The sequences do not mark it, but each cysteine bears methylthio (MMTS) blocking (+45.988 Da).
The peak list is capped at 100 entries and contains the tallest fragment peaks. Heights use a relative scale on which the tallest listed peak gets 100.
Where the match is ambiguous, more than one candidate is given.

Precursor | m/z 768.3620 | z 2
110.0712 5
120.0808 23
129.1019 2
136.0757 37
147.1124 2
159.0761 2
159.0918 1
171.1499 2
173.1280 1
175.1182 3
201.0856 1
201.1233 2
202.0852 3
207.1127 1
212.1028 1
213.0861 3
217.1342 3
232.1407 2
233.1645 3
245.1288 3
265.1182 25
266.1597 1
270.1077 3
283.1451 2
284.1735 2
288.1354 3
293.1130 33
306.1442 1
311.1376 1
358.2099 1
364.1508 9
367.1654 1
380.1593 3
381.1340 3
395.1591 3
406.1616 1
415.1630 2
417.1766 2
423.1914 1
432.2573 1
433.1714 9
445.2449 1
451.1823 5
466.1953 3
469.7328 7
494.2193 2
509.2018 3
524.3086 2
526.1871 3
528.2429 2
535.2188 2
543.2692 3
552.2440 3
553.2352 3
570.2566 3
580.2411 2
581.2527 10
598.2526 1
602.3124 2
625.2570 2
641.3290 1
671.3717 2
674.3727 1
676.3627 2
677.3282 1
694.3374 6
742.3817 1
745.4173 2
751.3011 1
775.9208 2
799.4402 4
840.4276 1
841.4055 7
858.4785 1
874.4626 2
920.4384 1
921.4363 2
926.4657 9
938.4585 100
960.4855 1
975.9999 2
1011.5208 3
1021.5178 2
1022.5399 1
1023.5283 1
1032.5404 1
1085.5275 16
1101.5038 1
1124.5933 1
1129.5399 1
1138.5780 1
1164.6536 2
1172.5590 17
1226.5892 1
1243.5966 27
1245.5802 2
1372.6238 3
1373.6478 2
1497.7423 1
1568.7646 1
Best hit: YEASFPFLSLCGR (0.90)
Precursor mass error: +9.5 ppm
Measured neutral mass: 1534.709 Da
Order not fixed by the main ion series: Y1-E2
Explained peaks: 175.12 -> y1 | 232.14 -> y2 | 381.13 -> y3 | 494.22 -> y4 | 581.25 -> y5 | 694.34 -> y6 | 841.41 -> y7 | 938.46 -> y8 | 469.73 -> y8²⁺ | 1085.53 -> y9 | 543.27 -> y9²⁺ | 1172.56 -> y10 | 1243.60 -> y11 | 293.11 -> b2 | 364.15 -> b3 | 451.18 -> b4 | 598.25 -> b5 | 921.44 -> y8-NH3 | 433.17 -> b4-H2O | 580.24 -> b5-H2O | 265.12 -> a2 | 570.26 -> a5 | 159.08 -> internal-AS | 173.13 -> internal-LS-CO | 201.09 -> internal-EA | 201.12 -> internal-LS | 217.13 -> internal-FP-CO | 245.13 -> internal-FP | 288.14 -> internal-ASF-H2O | 306.14 -> internal-ASF | 358.21 -> internal-PFL | 445.24 -> internal-PFLS | 120.08 -> Imm-F | 136.08 -> Imm-Y

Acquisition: The sample under study is from Rattus norvegicus. Sample conditions: strain: BXH6 recombinant inbred; material: liver; genotype: wild type. Digest: trypsin. Spectra were recorded on Orbitrap Exploris 480 using HCD fragmentation.